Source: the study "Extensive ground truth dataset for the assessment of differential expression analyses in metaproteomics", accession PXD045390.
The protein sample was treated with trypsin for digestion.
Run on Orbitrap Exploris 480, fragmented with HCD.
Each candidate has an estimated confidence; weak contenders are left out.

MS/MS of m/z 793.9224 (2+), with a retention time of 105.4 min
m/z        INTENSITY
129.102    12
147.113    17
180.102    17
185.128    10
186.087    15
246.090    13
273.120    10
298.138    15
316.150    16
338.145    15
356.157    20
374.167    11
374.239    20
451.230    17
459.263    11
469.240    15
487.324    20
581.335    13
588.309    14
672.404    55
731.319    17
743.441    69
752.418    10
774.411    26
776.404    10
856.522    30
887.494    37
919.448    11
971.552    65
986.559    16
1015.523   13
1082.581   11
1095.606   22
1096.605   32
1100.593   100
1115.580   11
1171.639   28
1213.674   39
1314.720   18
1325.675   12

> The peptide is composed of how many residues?
It contains 16 residues.

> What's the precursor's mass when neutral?
1585.830 Da, i.e. (m/z − 1.00728) × 2.

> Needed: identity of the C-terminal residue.
Lysine (K)

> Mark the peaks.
{"147.113": "y1", "374.239": "y3", "487.324": "y4", "672.404": "y6", "743.441": "y7", "856.522": "y8", "971.552": "y9", "1100.593": "y10", "1213.674": "y11", "1314.720": "y12", "186.087": "b3", "273.120": "b4", "374.167": "b5", "731.319": "b8", "129.102": "y1-H2O", "1082.581": "y10-H2O", "356.157": "b5-H2O", "469.240": "b6-H2O", "185.128": "internal IA"}

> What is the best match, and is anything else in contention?
AGGSTLEDIAGQLNLK
ID confidence: 99%

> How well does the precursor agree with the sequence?
The calculated m/z equals 793.9229; accordingly, the error equals -0.6 ppm.

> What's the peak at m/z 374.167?
For m/z 374.167, the assignment is b5: the first 5 residues (AGGST), charge 1+.